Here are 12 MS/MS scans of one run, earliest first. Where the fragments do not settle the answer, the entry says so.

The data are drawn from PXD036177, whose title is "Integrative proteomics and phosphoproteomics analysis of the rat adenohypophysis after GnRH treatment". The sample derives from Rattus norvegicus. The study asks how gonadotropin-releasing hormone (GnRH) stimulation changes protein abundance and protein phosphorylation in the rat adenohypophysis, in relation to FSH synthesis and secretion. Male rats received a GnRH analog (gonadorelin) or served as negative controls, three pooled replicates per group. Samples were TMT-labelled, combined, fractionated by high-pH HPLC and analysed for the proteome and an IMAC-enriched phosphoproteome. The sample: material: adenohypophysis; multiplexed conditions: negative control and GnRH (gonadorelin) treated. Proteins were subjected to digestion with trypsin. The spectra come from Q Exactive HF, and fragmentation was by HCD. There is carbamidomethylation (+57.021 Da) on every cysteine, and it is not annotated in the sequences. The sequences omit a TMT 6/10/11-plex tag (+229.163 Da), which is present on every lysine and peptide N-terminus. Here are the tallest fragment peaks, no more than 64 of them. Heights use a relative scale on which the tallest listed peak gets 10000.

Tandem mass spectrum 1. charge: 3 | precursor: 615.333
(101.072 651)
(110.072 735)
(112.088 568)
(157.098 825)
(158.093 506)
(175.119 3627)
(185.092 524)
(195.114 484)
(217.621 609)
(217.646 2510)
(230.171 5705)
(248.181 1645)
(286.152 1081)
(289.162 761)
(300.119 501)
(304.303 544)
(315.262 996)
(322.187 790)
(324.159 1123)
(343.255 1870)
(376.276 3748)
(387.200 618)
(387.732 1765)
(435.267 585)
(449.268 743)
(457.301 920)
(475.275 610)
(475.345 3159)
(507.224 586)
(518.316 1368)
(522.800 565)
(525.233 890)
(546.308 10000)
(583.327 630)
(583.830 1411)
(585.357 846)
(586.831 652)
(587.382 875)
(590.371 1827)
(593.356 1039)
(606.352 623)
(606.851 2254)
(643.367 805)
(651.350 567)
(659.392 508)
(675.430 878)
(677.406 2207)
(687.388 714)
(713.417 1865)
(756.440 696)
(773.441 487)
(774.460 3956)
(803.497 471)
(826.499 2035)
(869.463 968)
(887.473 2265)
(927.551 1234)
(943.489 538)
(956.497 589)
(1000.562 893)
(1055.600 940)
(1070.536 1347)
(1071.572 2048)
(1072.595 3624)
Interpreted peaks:
m/z 376.276: y(1)
m/z 475.345: y(2)
m/z 590.371: y(3)
m/z 677.406: y(4)
m/z 774.460: y(5)
m/z 387.732: y(5) 2+
m/z 475.275: b(3)
m/z 546.308: b(4)
m/z 643.367: b(5)
m/z 869.463: b(7)
m/z 956.497: b(8)
m/z 1070.536: b(9)
m/z 659.392: y(4)-H2O
m/z 756.440: y(5)-H2O
m/z 518.316: a(4)
m/z 300.119: int(PSD)
m/z 324.159: int(PPE)
m/z 525.233: int(PPESN)
m/z 230.171: cleaved tag
Top candidate: TSGAPPESNPSDVK - 0.99
Modifications: only the fixed ones | Cleavages seen: 10 of 13 | Taxon: Rattus norvegicus

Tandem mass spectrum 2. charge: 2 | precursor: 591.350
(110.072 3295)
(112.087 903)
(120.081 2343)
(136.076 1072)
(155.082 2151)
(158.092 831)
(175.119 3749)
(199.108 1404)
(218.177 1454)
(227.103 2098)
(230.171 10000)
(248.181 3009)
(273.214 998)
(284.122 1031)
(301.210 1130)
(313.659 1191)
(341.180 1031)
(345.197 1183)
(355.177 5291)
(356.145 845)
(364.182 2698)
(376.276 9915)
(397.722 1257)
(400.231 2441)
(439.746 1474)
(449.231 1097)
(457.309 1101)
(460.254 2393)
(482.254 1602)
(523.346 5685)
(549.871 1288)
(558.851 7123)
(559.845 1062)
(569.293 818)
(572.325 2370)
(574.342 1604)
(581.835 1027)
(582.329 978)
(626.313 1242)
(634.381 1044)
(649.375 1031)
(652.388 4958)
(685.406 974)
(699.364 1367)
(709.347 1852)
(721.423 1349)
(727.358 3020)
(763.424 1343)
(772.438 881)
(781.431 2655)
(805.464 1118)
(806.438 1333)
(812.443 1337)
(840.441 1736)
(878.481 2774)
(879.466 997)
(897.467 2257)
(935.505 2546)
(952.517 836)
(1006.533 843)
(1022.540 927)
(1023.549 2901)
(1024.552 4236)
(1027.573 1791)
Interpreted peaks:
m/z 376.276: y(1)
m/z 649.375: y(4)
m/z 805.464: y(6)
m/z 806.438: b(6)
m/z 120.081: imm(F)
m/z 230.171: cleaved tag
Top candidate: FGVASDK - 0.60

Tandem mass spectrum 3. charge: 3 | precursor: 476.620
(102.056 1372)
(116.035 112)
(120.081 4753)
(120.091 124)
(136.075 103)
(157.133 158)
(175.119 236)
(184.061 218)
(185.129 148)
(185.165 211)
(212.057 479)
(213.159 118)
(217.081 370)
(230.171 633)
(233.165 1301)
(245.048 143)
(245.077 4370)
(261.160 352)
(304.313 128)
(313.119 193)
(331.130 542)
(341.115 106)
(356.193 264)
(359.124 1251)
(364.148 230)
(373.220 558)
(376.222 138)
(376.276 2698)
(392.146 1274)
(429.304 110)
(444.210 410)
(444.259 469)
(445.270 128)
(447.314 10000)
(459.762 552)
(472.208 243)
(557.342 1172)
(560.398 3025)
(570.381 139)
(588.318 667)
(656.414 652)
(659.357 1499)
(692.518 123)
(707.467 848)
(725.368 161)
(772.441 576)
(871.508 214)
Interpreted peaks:
m/z 175.119: y(1)
m/z 373.220: y(3)
m/z 444.259: y(4)
m/z 557.342: y(5)
m/z 656.414: y(6)
m/z 588.318: b(3)
m/z 659.357: b(4)
m/z 772.441: b(5)
m/z 871.508: b(6)
m/z 356.193: y(3)-NH3
m/z 102.056: imm(E)
m/z 230.171: cleaved tag
Top candidate: ETQALVLAPTR - 0.90
Modifications: only the fixed ones | Cleavages seen: 7 of 10 | Taxon: Rattus norvegicus

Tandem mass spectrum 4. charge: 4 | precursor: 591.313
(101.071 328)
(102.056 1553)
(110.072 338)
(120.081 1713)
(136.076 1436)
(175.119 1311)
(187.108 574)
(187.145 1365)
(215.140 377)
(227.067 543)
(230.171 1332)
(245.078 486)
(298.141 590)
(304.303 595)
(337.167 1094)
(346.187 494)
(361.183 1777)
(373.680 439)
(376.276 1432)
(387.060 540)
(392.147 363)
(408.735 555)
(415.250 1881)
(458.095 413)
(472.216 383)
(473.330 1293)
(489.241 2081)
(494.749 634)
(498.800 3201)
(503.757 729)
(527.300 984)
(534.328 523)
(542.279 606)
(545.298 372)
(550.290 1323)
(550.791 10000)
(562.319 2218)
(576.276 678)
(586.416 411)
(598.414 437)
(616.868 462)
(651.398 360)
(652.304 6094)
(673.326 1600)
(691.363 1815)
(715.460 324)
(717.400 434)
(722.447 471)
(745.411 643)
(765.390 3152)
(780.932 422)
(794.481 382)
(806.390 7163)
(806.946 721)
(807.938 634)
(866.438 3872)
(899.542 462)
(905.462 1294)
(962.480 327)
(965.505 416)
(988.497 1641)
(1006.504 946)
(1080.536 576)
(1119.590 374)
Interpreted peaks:
m/z 175.119: y(1)
m/z 576.276: y(5)
m/z 673.326: y(6)
m/z 337.167: y(6) 2+
m/z 598.414: b(4)
m/z 616.868: b(10) 2+
m/z 745.411: b(13) 2+
m/z 780.932: b(14) 2+
m/z 101.071: imm(Q)
m/z 102.056: imm(E)
m/z 110.072: imm(H)
m/z 230.171: cleaved tag
Top candidate: ALLAPLASHEAGEAEPGSQER - 0.90
Modifications: only the fixed ones | Cleavages seen: 7 of 20
Likely interfering peptide: GQFEDVTLYQGER [z=3] - y(3) 361.183, b(2) 415.250, y(4) 489.241, b(3) 562.319, y(5) 652.304, b(4) 691.363, y(6) 765.390, b(5) 806.390, y(7) 866.438, b(6) 905.462, y(8) 965.505, b(7) 1006.504, y(9) 1080.536, b(8) 1119.590

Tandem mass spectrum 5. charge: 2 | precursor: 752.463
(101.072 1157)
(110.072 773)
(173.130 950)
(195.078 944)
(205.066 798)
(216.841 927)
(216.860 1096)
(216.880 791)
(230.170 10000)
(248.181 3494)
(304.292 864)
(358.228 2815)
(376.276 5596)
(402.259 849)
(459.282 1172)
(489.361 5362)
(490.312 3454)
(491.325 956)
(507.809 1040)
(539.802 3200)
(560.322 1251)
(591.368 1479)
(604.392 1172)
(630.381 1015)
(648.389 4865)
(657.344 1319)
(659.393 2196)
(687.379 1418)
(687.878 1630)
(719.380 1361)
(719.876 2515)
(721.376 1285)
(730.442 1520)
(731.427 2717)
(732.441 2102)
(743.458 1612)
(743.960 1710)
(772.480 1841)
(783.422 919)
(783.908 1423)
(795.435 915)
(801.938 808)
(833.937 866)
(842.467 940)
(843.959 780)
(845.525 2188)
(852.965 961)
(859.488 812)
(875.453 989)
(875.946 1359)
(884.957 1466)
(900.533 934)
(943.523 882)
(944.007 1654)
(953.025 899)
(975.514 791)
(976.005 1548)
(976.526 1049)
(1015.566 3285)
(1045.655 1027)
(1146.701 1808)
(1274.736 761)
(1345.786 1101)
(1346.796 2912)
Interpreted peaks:
m/z 376.276: y(1)
m/z 489.361: y(2)
m/z 604.392: y(3)
m/z 732.441: y(4)
m/z 845.525: y(5)
m/z 1045.655: y(7)
m/z 1146.701: y(8)
m/z 358.228: b(1)
m/z 459.282: b(2)
m/z 560.322: b(3)
m/z 659.393: b(4)
m/z 772.480: b(5)
m/z 900.533: b(6)
m/z 1015.566: b(7)
m/z 743.458: precursor-H2O 2+
m/z 743.960: precursor-NH3 2+
m/z 101.072: imm(Q)
m/z 230.170: cleaved tag
Top candidate: QTTVIQDLK - 0.99
Modifications: only the fixed ones | Cleavages seen: 8 of 8 | Taxon: Rattus norvegicus

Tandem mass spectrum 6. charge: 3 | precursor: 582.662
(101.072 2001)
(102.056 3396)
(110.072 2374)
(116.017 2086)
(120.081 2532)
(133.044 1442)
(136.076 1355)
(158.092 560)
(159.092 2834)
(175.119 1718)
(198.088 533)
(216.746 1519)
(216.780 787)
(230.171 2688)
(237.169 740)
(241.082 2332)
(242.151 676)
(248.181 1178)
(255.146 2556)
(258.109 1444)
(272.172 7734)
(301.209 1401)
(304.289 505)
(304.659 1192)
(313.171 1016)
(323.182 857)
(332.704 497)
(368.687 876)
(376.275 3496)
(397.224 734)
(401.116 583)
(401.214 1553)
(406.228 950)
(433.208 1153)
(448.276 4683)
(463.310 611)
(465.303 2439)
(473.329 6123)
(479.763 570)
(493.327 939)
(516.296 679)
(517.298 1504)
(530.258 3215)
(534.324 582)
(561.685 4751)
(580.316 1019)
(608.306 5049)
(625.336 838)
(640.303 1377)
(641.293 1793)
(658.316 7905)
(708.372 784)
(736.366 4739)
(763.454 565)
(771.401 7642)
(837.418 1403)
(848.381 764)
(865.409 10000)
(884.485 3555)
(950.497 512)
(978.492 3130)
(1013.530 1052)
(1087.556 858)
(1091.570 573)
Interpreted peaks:
m/z 376.275: y(1)
m/z 473.329: y(2)
m/z 237.169: y(2) 2+
m/z 406.228: b(5) 2+
m/z 479.763: b(6) 2+
m/z 1087.556: b(7)
m/z 332.704: b(4)-H2O 2+
m/z 397.224: b(5)-H2O 2+
m/z 102.056: imm(E)
m/z 110.072: imm(H)
m/z 120.081: imm(F)
m/z 159.092: imm(W)
m/z 230.171: cleaved tag
Top candidate: IHTTEFEWPK - 0.95
Modifications: only the fixed ones | Cleavages seen: 5 of 9 | Taxon: Rattus norvegicus
Likely interfering peptide: AFCQELLQEEPR [z=3] - y(1) 175.119, y(2) 272.172, y(3) 401.214, b(2) 448.276, y(4) 530.258, b(3) 608.306, y(5) 658.316, b(4) 736.366, y(6) 771.401, b(5) 865.409, y(7) 884.485, b(6) 978.492, y(8) 1013.530, b(7) 1091.570

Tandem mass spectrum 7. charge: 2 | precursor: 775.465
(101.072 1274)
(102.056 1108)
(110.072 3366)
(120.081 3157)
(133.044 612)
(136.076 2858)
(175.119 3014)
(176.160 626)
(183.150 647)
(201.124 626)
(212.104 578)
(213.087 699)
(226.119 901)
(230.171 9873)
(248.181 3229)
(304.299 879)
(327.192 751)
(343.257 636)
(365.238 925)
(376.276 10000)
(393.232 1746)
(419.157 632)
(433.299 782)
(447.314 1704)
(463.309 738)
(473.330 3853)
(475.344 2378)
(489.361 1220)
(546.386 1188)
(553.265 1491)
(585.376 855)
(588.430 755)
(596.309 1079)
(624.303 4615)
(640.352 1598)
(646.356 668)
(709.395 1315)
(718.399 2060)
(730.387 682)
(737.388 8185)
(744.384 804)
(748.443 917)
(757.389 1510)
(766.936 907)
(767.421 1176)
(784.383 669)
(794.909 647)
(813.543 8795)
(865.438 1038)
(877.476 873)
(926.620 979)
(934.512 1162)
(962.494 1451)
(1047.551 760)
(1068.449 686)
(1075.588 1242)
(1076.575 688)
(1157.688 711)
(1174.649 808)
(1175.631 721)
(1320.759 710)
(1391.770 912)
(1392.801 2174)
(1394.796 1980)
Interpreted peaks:
m/z 376.276: y(1)
m/z 475.344: y(2)
m/z 588.430: y(3)
m/z 813.543: y(5)
m/z 926.620: y(6)
m/z 1157.688: y(8)
m/z 393.232: b(1)
m/z 553.265: b(2)
m/z 624.303: b(3)
m/z 737.388: b(4)
m/z 962.494: b(6)
m/z 1075.588: b(7)
m/z 1174.649: b(8)
m/z 365.238: a(1)
m/z 596.309: a(3)
m/z 709.395: a(4)
m/z 766.936: precursor-NH3 2+
m/z 226.119: int(PQ)
m/z 101.072: imm(Q)
m/z 133.044: imm(C(cam))
m/z 136.076: imm(Y)
m/z 230.171: cleaved tag
Top candidate: YCALPQIVK - 0.99
Modifications: only the fixed ones | Cleavages seen: 7 of 8 | Taxon: Rattus norvegicus

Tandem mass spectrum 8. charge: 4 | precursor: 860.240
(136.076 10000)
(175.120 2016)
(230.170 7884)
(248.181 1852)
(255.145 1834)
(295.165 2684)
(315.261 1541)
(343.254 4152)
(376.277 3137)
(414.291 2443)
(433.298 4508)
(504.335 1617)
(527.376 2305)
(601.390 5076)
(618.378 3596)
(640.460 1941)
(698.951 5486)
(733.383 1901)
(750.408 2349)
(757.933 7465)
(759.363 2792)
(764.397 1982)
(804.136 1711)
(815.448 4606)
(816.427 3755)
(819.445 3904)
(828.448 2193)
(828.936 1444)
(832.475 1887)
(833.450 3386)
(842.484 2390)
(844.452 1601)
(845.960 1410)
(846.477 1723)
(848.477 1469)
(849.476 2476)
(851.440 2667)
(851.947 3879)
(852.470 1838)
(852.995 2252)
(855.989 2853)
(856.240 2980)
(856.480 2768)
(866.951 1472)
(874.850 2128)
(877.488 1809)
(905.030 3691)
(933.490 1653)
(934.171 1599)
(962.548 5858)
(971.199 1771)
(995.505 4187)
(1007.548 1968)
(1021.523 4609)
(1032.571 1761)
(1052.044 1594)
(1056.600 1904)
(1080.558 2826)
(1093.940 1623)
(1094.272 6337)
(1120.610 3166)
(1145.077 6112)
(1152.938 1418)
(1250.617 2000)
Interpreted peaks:
m/z 175.120: y(1)
m/z 757.933: y(11) 2+
m/z 815.448: y(12) 2+
m/z 1021.523: y(16) 2+
m/z 819.445: y(18) 3+
m/z 933.490: y(22) 3+
m/z 971.199: y(23) 3+
m/z 1032.571: y(25) 3+
m/z 343.254: b(1)
m/z 414.291: b(2)
m/z 527.376: b(3)
m/z 640.460: b(4)
m/z 698.951: b(10) 2+
m/z 905.030: b(14) 2+
m/z 962.548: b(15) 2+
m/z 804.136: b(17) 3+
m/z 874.850: b(19) 3+
m/z 255.145: y(2)-NH3
m/z 315.261: a(1)
m/z 855.989: precursor-NH3 4+
m/z 230.170: cleaved tag
m/z 856.240: precursor-NH3 4+ M+1
Top candidate: LAILGGVEGKPAEDDKELVSPCLSPR - 0.90
Modifications: only the fixed ones | Cleavages seen: 11 of 25 | Taxon: Rattus norvegicus

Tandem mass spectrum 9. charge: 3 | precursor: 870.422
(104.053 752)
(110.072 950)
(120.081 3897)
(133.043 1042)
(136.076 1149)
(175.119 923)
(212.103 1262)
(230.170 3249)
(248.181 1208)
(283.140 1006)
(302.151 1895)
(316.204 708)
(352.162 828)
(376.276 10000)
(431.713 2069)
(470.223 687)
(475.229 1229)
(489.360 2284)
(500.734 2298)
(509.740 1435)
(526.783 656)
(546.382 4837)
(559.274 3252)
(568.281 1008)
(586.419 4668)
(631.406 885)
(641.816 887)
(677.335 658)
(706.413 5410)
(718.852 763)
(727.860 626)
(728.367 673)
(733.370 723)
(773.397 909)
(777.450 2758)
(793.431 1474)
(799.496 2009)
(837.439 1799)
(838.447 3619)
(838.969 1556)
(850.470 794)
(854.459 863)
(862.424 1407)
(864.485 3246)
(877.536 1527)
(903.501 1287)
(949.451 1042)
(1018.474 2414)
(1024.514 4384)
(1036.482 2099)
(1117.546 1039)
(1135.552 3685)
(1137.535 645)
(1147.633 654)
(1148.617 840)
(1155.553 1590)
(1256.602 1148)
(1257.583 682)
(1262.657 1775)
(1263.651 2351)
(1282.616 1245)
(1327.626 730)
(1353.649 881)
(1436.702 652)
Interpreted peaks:
m/z 376.276: y(1)
m/z 489.360: y(2)
m/z 546.382: y(3)
m/z 706.413: y(4)
m/z 777.450: y(5)
m/z 864.485: y(6)
m/z 1024.514: y(7)
m/z 1155.553: y(8)
m/z 1256.602: y(9)
m/z 1327.626: y(10)
m/z 733.370: b(4)
m/z 862.424: b(5)
m/z 949.451: b(6)
m/z 1036.482: b(7)
m/z 1135.552: b(8)
m/z 1282.616: b(9)
m/z 1353.649: b(10)
m/z 1137.535: y(8)-H2O
m/z 1018.474: b(7)-H2O
m/z 1117.546: b(8)-H2O
m/z 1436.702: b(11)-H2O
m/z 104.053: imm(M)
m/z 120.081: imm(F)
m/z 133.043: imm(C(cam))
m/z 230.170: cleaved tag
Top candidate: NIEM[Oxidation]ESSVFATMCSACGLK - 0.99
Modifications: oxidation on M4 | Cleavages seen: 15 of 18 | Taxon: Rattus norvegicus

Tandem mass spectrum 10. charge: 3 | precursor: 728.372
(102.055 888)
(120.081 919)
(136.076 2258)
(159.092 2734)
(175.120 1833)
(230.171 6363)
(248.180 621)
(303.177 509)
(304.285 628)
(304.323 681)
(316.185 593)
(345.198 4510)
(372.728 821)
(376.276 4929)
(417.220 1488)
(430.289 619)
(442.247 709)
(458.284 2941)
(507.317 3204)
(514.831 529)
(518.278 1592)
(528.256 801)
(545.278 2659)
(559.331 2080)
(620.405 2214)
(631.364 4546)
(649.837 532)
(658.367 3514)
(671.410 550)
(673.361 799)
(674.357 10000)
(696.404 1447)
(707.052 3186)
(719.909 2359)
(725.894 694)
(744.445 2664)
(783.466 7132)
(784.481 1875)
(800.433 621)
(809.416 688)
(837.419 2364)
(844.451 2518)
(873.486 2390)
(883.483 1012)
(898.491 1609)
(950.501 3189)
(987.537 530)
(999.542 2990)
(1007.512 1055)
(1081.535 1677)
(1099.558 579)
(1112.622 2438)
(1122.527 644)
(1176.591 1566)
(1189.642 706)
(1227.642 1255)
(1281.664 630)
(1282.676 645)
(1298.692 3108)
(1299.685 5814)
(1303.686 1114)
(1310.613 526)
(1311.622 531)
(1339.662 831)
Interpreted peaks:
m/z 175.120: y(1)
m/z 303.177: y(2)
m/z 417.220: y(3)
m/z 545.278: y(4)
m/z 658.367: y(5)
m/z 844.451: y(6)
m/z 1007.512: y(7)
m/z 1122.527: y(8)
m/z 1310.613: y(10)
m/z 518.278: b(3)
m/z 631.364: b(4)
m/z 744.445: b(5)
m/z 873.486: b(6)
m/z 1176.591: b(9)
m/z 1339.662: b(10)
m/z 528.256: y(4)-NH3
m/z 102.055: imm(E)
m/z 136.076: imm(Y)
m/z 159.092: imm(W)
m/z 230.171: cleaved tag
m/z 1311.622: y(10) M+1
Top candidate: SNSLLESTDYWLQNQR - 0.99
Modifications: only the fixed ones | Cleavages seen: 12 of 15 | Taxon: Rattus norvegicus

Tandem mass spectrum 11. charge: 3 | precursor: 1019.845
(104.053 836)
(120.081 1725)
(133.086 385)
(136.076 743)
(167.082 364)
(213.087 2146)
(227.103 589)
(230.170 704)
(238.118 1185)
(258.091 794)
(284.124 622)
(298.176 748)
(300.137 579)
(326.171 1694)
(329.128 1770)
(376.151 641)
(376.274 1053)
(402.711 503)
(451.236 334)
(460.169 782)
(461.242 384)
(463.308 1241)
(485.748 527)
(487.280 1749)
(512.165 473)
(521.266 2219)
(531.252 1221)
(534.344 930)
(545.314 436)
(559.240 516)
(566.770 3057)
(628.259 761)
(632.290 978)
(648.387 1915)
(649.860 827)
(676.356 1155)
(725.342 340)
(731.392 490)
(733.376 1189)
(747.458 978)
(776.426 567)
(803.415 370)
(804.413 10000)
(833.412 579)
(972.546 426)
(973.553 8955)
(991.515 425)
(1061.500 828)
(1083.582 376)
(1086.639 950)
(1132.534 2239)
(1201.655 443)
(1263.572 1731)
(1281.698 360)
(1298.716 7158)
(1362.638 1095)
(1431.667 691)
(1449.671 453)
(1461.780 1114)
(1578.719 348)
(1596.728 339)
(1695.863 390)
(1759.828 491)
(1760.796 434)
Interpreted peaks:
m/z 376.274: y(1)
m/z 463.308: y(2)
m/z 534.344: y(3)
m/z 648.387: y(4)
m/z 747.458: y(5)
m/z 973.553: y(7)
m/z 487.280: y(7) 2+
m/z 1086.639: y(8)
m/z 1201.655: y(9)
m/z 1298.716: y(10)
m/z 649.860: y(10) 2+
m/z 1461.780: y(11)
m/z 731.392: y(11) 2+
m/z 1695.863: y(13)
m/z 545.314: b(3)
m/z 676.356: b(4)
m/z 733.376: b(5)
m/z 804.413: b(6)
m/z 1061.500: b(8)
m/z 1132.534: b(9)
m/z 1263.572: b(10)
m/z 1362.638: b(11)
m/z 1449.671: b(12)
m/z 1596.728: b(13)
m/z 1759.828: b(14)
m/z 1281.698: y(10)-NH3
m/z 1431.667: b(12)-H2O
m/z 1578.719: b(13)-H2O
m/z 213.087: int(PD)
m/z 227.103: int(PE)
m/z 258.091: int(PC)
m/z 326.171: int(PDI)
m/z 329.128: int(APC)
m/z 376.151: int(YPD)
m/z 460.169: int(PCAM)
m/z 559.240: int(PCAMV)
m/z 104.053: imm(M)
m/z 120.081: imm(F)
m/z 136.076: imm(Y)
m/z 230.170: cleaved tag
Top candidate: DSLMGAPCAMVSFYPDIPEVNASK - 0.99
Modifications: only the fixed ones | Cleavages seen: 19 of 23

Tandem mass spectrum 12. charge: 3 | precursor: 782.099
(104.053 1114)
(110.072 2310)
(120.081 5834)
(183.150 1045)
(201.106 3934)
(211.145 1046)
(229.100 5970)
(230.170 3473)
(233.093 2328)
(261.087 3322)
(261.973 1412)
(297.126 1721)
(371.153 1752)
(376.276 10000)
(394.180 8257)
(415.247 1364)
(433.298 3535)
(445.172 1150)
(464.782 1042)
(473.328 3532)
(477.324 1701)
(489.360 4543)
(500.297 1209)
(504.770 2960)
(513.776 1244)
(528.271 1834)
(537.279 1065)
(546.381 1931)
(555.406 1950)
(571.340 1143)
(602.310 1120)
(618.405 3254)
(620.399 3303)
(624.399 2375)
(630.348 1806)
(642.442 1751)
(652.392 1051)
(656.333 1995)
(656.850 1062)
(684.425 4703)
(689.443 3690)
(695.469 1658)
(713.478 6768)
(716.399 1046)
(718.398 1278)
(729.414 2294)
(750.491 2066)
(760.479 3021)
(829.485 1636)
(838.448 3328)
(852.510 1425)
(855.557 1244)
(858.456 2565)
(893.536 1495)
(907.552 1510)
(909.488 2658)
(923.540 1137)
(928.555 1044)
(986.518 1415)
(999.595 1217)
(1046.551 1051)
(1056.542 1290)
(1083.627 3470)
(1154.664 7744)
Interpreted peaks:
m/z 376.276: y(1)
m/z 652.392: y(3)
m/z 838.448: y(5)
m/z 909.488: y(6)
m/z 1046.551: y(7)
m/z 415.247: b(2)
m/z 716.399: b(5)
m/z 829.485: b(6)
m/z 928.555: b(7)
m/z 999.595: b(8)
m/z 718.398: b(12) 2+
m/z 104.053: imm(M)
m/z 110.072: imm(H)
m/z 120.081: imm(F)
m/z 230.170: cleaved tag
Top candidate: ANVMALVAVAEHAGEFEK - 0.99
Modifications: only the fixed ones | Cleavages seen: 10 of 17